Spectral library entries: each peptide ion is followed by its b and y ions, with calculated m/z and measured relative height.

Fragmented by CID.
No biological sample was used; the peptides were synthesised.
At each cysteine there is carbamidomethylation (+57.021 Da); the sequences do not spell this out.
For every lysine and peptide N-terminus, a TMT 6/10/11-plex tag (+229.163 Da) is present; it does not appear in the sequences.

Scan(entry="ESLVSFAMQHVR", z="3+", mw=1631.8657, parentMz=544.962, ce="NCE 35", peaks=[
    (175.119,10,"y(1)"),
    (206.127,2,"y(3)++"),
    (270.156,2,"y(4)++"),
    (274.187,12,"y(2)"),
    (335.676,18,"y(5)++"),
    (359.213,5,"b(1)"),
    (371.195,34,"y(6)++"),
    (411.246,45,"y(3)"),
    (444.729,54,"y(7)++"),
    (446.245,33,"b(2)"),
    (488.245,61,"y(8)++"),
    (537.779,7,"y(9)++"),
    (559.329,79,"b(3)"),
    (594.321,3,"y(10)++"),
    (637.837,4,"y(11)++"),
    (658.397,75,"b(4)"),
    (670.345,100,"y(5)"),
    (680.350,32,"b(10)++"),
    (729.884,39,"b(11)++"),
    (741.382,95,"y(6)"),
    (745.429,79,"b(5)"),
    (888.451,27,"y(7)"),
    (892.498,21,"b(6)"),
    (963.535,19,"b(7)"),
    (975.483,33,"y(8)"),
    (1094.575,3,"b(8)"),
    (1222.634,4,"b(9)")
])

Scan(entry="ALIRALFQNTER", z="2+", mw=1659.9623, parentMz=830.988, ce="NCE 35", peaks=[
    (301.207,28,"b(1)"),
    (304.162,4,"y(2)"),
    (405.209,6,"y(3)"),
    (414.291,40,"b(2)"),
    (434.303,1,"b(6)++"),
    (489.754,15,"y(8)++"),
    (507.837,6,"b(7)++"),
    (519.252,7,"y(4)"),
    (527.375,32,"b(3)"),
    (567.804,3,"y(9)++"),
    (571.866,15,"b(8)++"),
    (624.346,8,"y(10)++"),
    (628.887,28,"b(9)++"),
    (647.311,8,"y(5)"),
    (679.411,28,"b(10)++"),
    (680.888,12,"y(11)++"),
    (683.477,33,"b(4)"),
    (743.933,97,"b(11)++"),
    (754.514,12,"b(5)"),
    (794.379,33,"y(6)"),
    (867.598,17,"b(6)"),
    (907.463,22,"y(7)"),
    (978.500,68,"y(8)"),
    (1014.666,19,"b(7)"),
    (1134.601,4,"y(9)"),
    (1142.725,15,"b(8)"),
    (1247.686,3,"y(10)"),
    (1256.768,18,"b(9)"),
    (1357.815,10,"b(10)"),
    (1360.770,3,"y(11)"),
    (1486.858,100,"b(11)")
])

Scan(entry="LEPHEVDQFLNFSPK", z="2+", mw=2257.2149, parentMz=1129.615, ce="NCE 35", peaks=[
    (343.254,11,"b(1)"),
    (376.276,11,"y(1)"),
    (472.297,52,"b(2)"),
    (473.328,77,"y(2)"),
    (525.277,3,"b(7)++"),
    (560.361,22,"y(3)"),
    (569.350,1,"b(3)"),
    (589.306,3,"b(8)++"),
    (662.840,3,"b(9)++"),
    (706.409,15,"b(4)"),
    (707.429,21,"y(4)"),
    (719.382,2,"b(10)++"),
    (776.404,2,"b(11)++"),
    (821.472,24,"y(5)"),
    (835.451,35,"b(5)"),
    (845.444,13,"y(12)++"),
    (849.938,4,"b(12)++"),
    (893.970,23,"y(13)++"),
    (934.520,39,"b(6)"),
    (958.491,3,"y(14)++"),
    (1049.547,100,"b(7)"),
    (1081.624,17,"y(7)"),
    (1177.605,13,"b(8)"),
    (1209.683,57,"y(8)"),
    (1324.673,46,"b(9)"),
    (1423.778,19,"y(10)"),
    (1437.758,18,"b(10)"),
    (1551.800,15,"b(11)"),
    (1552.821,15,"y(11)"),
    (1689.880,4,"y(12)"),
    (1698.869,20,"b(12)"),
    (1785.901,19,"b(13)"),
    (1786.932,55,"y(13)"),
    (1915.975,2,"y(14)")
])

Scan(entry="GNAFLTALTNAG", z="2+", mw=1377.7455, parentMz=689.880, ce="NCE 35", peaks=[
    (362.167,17,"y(4)"),
    (475.251,17,"y(5)"),
    (546.288,33,"y(6)"),
    (619.340,50,"b(4)"),
    (647.336,33,"y(7)"),
    (732.424,50,"b(5)"),
    (833.472,50,"b(6)"),
    (904.509,67,"b(7)"),
    (1017.593,100,"b(8)"),
    (1118.641,33,"b(9)")
])

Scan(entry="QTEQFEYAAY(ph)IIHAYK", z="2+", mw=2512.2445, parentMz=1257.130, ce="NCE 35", peaks=[
    (358.229,3,"b(1)"),
    (376.276,9,"y(1)"),
    (459.276,5,"b(2)"),
    (539.339,30,"y(2)"),
    (588.319,21,"b(3)"),
    (610.376,38,"y(3)"),
    (716.378,27,"b(4)"),
    (747.435,53,"y(4)"),
    (761.389,1,"y(10)++"),
    (825.910,1,"y(11)++"),
    (860.519,30,"y(5)"),
    (863.446,24,"b(5)"),
    (899.444,1,"y(12)++"),
    (952.445,8,"b(13)++"),
    (963.474,2,"y(13)++"),
    (973.603,21,"y(6)"),
    (987.964,7,"b(14)++"),
    (992.489,59,"b(6)"),
    (1027.995,3,"y(14)++"),
    (1069.495,35,"b(15)++"),
    (1078.519,7,"y(15)++"),
    (1155.552,48,"b(7)"),
    (1216.633,100,"y(7)"),
    (1226.589,39,"b(8)"),
    (1287.670,17,"y(8)"),
    (1297.626,28,"b(9)"),
    (1358.707,25,"y(9)"),
    (1521.770,28,"y(10)"),
    (1540.656,18,"b(10)"),
    (1650.813,6,"y(11)"),
    (1653.740,18,"b(11)"),
    (1766.824,26,"b(12)"),
    (1797.881,8,"y(12)"),
    (1903.883,16,"b(13)"),
    (1974.920,13,"b(14)")
])

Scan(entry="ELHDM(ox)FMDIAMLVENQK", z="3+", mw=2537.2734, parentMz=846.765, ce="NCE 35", peaks=[
    (359.213,21,"b(1)"),
    (376.276,35,"y(1)"),
    (436.213,1,"b(5)++"),
    (472.297,25,"b(2)"),
    (480.290,2,"y(6)++"),
    (504.334,20,"y(2)"),
    (509.747,5,"b(6)++"),
    (545.810,1,"y(7)++"),
    (575.267,8,"b(7)++"),
    (581.329,1,"y(8)++"),
    (609.356,4,"b(3)"),
    (618.377,30,"y(3)"),
    (632.781,48,"b(8)++"),
    (689.323,43,"b(9)++"),
    (724.383,100,"b(4)"),
    (747.420,43,"y(4)"),
    (760.904,1,"y(11)++"),
    (790.361,54,"b(11)++"),
    (896.438,36,"b(13)++"),
    (959.572,20,"y(6)"),
    (960.959,81,"b(14)++"),
    (1018.487,27,"b(6)"),
    (1033.999,2,"y(15)++"),
    (1082.010,49,"b(16)++"),
    (1090.613,10,"y(7)"),
    (1149.527,2,"b(7)"),
    (1161.650,5,"y(8)"),
    (1264.554,1,"b(8)"),
    (1377.638,1,"b(9)"),
    (1448.675,2,"b(10)"),
    (1579.716,2,"b(11)")
])

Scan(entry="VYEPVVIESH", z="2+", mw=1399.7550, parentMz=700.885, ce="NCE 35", peaks=[
    (243.109,23,"y(2)"),
    (329.239,32,"b(1)"),
    (342.190,5,"y(6)++"),
    (372.151,16,"y(3)"),
    (455.237,3,"y(8)++"),
    (485.235,19,"y(4)"),
    (492.302,100,"b(2)"),
    (536.769,4,"y(9)++"),
    (584.304,32,"y(5)"),
    (621.345,44,"b(3)"),
    (683.372,62,"y(6)"),
    (718.397,3,"b(4)"),
    (780.425,12,"y(7)"),
    (817.466,42,"b(5)"),
    (909.468,3,"y(8)"),
    (916.534,73,"b(6)"),
    (1029.618,41,"b(7)"),
    (1072.531,8,"y(9)"),
    (1158.661,48,"b(8)"),
    (1245.693,49,"b(9)")
])

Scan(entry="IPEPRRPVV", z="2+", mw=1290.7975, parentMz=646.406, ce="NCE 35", peaks=[
    (314.207,2,"y(3)"),
    (343.254,56,"b(1)"),
    (362.235,7,"y(6)++"),
    (411.755,2,"b(5)++"),
    (440.307,2,"b(2)"),
    (470.309,14,"y(4)"),
    (475.283,23,"y(8)++"),
    (489.806,37,"b(6)++"),
    (538.332,4,"b(7)++"),
    (569.350,100,"b(3)"),
    (587.867,34,"b(8)++"),
    (626.410,6,"y(5)"),
    (723.462,76,"y(6)"),
    (822.503,7,"b(5)"),
    (949.558,53,"y(8)"),
    (978.605,3,"b(6)")
])

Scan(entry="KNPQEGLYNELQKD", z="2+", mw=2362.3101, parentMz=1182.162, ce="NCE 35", peaks=[
    (587.428,50,"b(1)"),
    (619.361,12,"y(3)"),
    (654.854,38,"y(9)++"),
    (694.901,25,"b(8)++"),
    (701.471,100,"b(2)"),
    (732.445,25,"y(4)"),
    (751.922,12,"b(9)++"),
    (798.524,12,"b(3)"),
    (816.443,12,"b(10)++"),
    (861.488,25,"y(5)"),
    (926.582,25,"b(4)"),
    (937.015,25,"b(12)++"),
    (975.531,50,"y(6)"),
    (1055.625,88,"b(5)"),
    (1112.646,12,"b(6)"),
    (1115.644,100,"b(13)++"),
    (1138.594,100,"y(7)"),
    (1225.730,25,"b(7)"),
    (1308.700,100,"y(9)"),
    (1388.794,25,"b(8)"),
    (1437.742,12,"y(10)"),
    (1631.879,38,"b(10)"),
    (1662.854,88,"y(12)"),
    (1744.963,12,"b(11)"),
    (1776.897,38,"y(13)"),
    (1873.022,25,"b(12)")
])

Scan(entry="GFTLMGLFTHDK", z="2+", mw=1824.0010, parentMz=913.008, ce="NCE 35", peaks=[
    (287.192,6,"b(1)"),
    (376.276,100,"y(1)"),
    (434.260,17,"b(2)"),
    (491.303,39,"y(2)"),
    (535.308,36,"b(3)"),
    (628.362,33,"y(3)"),
    (645.858,1,"y(9)++"),
    (648.392,52,"b(4)"),
    (667.860,1,"b(10)++"),
    (696.381,2,"y(10)++"),
    (725.374,10,"b(11)++"),
    (729.409,46,"y(4)"),
    (769.916,4,"y(11)++"),
    (779.432,54,"b(5)"),
    (836.454,67,"b(6)"),
    (876.478,57,"y(5)"),
    (949.538,52,"b(7)"),
    (989.562,19,"y(6)"),
    (1046.583,79,"y(7)"),
    (1096.606,37,"b(8)"),
    (1177.624,51,"y(8)"),
    (1197.654,27,"b(9)"),
    (1290.708,19,"y(9)"),
    (1334.713,12,"b(10)"),
    (1391.755,14,"y(10)"),
    (1449.740,87,"b(11)"),
    (1538.824,4,"y(11)")
])

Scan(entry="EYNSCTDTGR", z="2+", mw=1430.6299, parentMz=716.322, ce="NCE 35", peaks=[
    (333.188,60,"y(3)"),
    (359.213,15,"b(1)"),
    (448.215,3,"y(4)"),
    (455.688,6,"y(8)++"),
    (522.276,8,"b(2)"),
    (537.219,5,"y(9)++"),
    (549.263,2,"y(5)"),
    (636.319,10,"b(3)"),
    (709.293,3,"y(6)"),
    (723.351,4,"b(4)"),
    (796.325,5,"y(7)"),
    (883.382,5,"b(5)"),
    (910.368,4,"y(8)"),
    (984.429,6,"b(6)"),
    (1073.432,18,"y(9)"),
    (1099.456,100,"b(7)"),
    (1200.504,3,"b(8)"),
    (1257.526,11,"b(9)")
])